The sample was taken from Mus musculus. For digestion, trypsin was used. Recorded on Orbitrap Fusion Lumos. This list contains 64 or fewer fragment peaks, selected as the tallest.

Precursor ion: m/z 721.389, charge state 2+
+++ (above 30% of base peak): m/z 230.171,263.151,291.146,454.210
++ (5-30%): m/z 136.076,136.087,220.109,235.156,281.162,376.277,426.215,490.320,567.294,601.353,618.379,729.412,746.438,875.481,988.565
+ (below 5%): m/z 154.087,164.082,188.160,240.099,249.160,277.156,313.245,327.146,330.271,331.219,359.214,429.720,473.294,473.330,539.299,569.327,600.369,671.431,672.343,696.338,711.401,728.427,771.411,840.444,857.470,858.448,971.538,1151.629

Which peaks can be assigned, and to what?
230.171: intact tag; 376.277: y1+; 618.379: y4+; 875.481: y6+; 136.076: imm(Y); 746.438: y5+; 729.412: y5-NH3+; 601.353: y4-NH3+; 567.294: b3+; 696.338: b4+; 857.470: y6-H2O+; 858.448: y6-NH3+; 539.299: a3+; 600.369: y4-H2O+

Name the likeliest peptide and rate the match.
(+229.16)-YSSEQNGAK(+229.16) - 0.99